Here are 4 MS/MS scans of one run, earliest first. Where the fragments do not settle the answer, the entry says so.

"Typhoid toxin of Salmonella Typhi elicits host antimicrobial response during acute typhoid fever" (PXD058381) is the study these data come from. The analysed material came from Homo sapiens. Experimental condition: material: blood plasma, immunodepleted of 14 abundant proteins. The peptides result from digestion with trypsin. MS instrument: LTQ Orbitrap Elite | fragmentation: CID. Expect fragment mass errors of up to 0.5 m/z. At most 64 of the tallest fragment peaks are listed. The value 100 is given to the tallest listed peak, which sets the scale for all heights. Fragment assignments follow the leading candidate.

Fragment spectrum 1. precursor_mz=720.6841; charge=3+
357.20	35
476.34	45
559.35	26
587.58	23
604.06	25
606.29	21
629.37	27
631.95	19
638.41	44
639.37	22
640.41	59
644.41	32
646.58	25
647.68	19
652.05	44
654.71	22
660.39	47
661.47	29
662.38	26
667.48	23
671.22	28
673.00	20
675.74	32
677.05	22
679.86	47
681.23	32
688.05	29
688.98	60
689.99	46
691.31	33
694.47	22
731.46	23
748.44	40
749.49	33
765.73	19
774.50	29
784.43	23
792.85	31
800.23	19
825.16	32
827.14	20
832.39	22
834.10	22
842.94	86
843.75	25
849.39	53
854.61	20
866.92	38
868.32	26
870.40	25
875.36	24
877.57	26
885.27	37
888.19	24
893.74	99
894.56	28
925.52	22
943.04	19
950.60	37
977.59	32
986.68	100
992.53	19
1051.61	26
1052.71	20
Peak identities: y7 at 748.44 | y8 +T at 849.39 | y9 +T at 950.60 | y10 +T at 1051.61 | y16^2+ at 792.85 | y18^2+ +TT at 893.74 | y19^2+ +V at 943.04 | y19^3+ at 629.37 | y20^2+ +S at 986.68 | b4-H2O at 357.20 | b6-H2O at 559.35 | b7-H2O at 660.39 | b11-H2O at 992.53 | b19-H2O^2+ at 877.57 | y4 or b5 at 476.34 | b18-H2O^2+ or y17-H2O^2+ at 834.10 | y17^2+ or b18^2+ at 842.94 | y10 isotope at 1052.71
Match: STSVTTTSSASVTTTSNASGR[Deamidated]R
Confidence: 85%
Runners-up: something else (15%)

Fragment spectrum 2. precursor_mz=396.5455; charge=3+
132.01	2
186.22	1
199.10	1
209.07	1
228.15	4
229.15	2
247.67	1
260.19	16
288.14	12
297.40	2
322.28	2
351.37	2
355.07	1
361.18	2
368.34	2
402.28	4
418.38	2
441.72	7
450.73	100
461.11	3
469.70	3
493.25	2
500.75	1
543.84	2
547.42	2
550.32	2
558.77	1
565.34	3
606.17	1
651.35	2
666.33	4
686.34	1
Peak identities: no ion series assigned
Match: not identified

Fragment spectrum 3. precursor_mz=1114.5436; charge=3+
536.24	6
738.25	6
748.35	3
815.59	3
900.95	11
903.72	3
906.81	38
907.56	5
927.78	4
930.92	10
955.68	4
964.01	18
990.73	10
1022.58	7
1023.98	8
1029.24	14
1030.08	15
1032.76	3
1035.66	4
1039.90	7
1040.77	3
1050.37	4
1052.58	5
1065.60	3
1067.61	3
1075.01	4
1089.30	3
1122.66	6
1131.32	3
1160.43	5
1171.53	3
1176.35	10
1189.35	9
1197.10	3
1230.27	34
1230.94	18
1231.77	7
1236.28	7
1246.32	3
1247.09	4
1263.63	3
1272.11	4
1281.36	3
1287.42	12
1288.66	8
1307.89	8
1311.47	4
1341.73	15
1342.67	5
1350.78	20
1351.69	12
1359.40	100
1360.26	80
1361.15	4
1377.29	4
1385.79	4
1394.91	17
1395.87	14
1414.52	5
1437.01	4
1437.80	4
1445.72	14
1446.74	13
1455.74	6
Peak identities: no ion series assigned
Match: no confident match

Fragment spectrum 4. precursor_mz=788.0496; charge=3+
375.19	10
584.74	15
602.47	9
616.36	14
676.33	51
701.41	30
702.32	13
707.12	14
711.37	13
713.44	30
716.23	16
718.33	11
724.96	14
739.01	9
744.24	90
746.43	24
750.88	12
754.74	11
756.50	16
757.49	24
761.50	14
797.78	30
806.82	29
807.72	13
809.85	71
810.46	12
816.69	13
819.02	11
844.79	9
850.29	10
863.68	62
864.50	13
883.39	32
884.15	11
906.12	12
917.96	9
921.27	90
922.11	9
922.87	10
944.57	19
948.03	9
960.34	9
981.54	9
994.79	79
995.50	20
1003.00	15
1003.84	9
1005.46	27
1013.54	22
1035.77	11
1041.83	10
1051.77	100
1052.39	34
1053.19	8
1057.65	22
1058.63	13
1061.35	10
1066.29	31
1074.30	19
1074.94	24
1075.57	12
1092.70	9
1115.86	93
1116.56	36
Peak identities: y3 +NQN at 375.19 | b13^2+ at 757.49 | b14^2+ +V at 806.82 | b15^2+ +I at 863.68 | b16^2+ +D at 921.27 | b17^2+ +F at 994.79 | b18^2+ +N at 1051.77 | b19^2+ +Q at 1115.86 | b19^3+ at 744.24 | b7-NH3 at 810.46
Match: TILDDLRAEDHFSVIDFNQN
Confidence: 99%